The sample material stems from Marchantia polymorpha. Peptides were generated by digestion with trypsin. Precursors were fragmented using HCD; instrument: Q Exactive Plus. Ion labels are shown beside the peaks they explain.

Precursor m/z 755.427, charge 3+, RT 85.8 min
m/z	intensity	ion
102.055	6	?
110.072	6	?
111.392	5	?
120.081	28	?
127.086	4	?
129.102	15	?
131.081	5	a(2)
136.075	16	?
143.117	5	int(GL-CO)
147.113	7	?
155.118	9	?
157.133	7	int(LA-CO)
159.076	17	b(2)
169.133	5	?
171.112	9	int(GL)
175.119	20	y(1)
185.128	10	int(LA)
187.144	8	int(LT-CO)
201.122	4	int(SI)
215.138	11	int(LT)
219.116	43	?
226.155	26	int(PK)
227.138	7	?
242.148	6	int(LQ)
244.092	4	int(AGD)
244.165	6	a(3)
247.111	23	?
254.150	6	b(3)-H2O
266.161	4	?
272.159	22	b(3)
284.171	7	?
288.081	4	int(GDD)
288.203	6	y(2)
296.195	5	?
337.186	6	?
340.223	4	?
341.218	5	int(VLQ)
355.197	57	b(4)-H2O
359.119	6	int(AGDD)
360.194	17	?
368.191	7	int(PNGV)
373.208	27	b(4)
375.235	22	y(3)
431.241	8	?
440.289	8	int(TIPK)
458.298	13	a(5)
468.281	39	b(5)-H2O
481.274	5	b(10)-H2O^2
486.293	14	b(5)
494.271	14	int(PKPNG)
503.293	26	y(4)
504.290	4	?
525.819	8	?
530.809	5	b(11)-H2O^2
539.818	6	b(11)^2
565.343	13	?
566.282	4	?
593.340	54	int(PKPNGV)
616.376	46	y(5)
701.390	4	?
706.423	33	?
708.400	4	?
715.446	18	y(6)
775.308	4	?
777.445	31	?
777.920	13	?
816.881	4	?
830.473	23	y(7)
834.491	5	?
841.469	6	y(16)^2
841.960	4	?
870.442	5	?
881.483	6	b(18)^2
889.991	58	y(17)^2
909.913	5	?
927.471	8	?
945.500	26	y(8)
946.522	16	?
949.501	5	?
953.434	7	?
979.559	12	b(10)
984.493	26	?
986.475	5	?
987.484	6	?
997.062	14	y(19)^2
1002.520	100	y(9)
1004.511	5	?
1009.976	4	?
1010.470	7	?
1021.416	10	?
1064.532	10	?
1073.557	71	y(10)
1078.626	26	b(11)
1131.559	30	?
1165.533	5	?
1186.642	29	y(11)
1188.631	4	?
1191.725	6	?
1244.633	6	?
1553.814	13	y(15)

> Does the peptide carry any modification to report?
Modifications to report: none.

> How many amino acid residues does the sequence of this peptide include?
It has 22 residues.

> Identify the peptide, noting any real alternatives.
1. TGLTIPKPNGVLAGDDVLQSIR [very strong, 99%]
Probably co-isolated: M[+15.9949]VLSGEGSDEIFGGYLYFHK/3 at m/z 755.69, with 147.11: y(1), 247.11: b(2), 284.17: y(2), 360.19: b(3), 431.24: y(3), 927.47: y(7), 984.49: y(8), 1021.42: b(10), 1131.56: y(9)